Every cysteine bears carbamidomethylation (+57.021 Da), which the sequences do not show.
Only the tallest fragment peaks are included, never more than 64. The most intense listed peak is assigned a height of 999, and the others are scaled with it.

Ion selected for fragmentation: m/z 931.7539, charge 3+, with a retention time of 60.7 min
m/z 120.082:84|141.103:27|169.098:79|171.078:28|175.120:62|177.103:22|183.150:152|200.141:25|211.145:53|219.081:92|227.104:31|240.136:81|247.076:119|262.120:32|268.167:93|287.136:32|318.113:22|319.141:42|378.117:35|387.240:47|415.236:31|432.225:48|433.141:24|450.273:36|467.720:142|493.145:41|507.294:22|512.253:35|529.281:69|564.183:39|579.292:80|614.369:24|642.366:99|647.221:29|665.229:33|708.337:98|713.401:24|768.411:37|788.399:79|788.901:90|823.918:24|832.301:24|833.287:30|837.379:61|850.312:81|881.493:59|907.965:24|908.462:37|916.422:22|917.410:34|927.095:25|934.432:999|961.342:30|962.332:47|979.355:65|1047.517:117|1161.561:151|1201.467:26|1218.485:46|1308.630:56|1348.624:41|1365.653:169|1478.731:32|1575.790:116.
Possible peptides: {"DMMDATNAEPAAPIGFNLPEEFQER": "confident"}
PTMs: none
Monoisotopic mass: 2792.2422 Da
Mass error: -0.8 ppm
Bonds covered: 20 of 24
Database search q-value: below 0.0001
Protein's organism: Trichoplusia ni
Fragment ions: 175.120 y(1), 432.225 y(3), 579.292 y(4), 708.337 y(5), 837.379 y(6), 934.432 y(7), 467.720 y(7)++, 1047.517 y(8), 1161.561 y(9), 1308.630 y(10), 1365.653 y(11), 1478.731 y(12), 1575.790 y(13), 788.399 y(13)++, 823.918 y(14)++, 907.965 y(16)++, 247.076 b(2), 378.117 b(3), 493.145 b(4), 564.183 b(5), 665.229 b(6), 850.312 b(8), 979.355 b(9), 1218.485 b(12), 287.136 y(2)-NH3, 916.422 y(7)-H2O, 917.410 y(7)-NH3, 1348.624 y(11)-NH3, 647.221 b(6)-H2O, 832.301 b(8)-H2O, 833.287 b(8)-NH3, 961.342 b(9)-H2O, 962.332 b(9)-NH3, 1201.467 b(12)-NH3, 219.081 a(2), 141.103 int. PA-CO, 169.098 int. PA, 183.150 int. PI-CO, 211.145 int. PI, 227.104 int. EP, 240.136 int. PAA, 262.120 int. FN, 268.167 int. PIG, 318.113 int. MDA, 319.141 int. GFN, 415.236 int. PIGF, 450.273 int. PAAPI, 507.294 int. PAAPIG, 529.281 int. PIGFN, 642.366 int. PIGFNL, 120.082 imm(F), 788.901 y(13)++ M+1, 908.462 y(16)++ M+1

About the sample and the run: Species: Trichoplusia ni. Sample details: strain: High Five cells; material: purified recombinant human UBR4/KCMF1/CALM1 complex with copurified insect proteins; extract: HisTrap affinity and size-exclusion purification. Digest: trypsin. The instrument in this experiment was Orbitrap Exploris 480; ions were fragmented by HCD.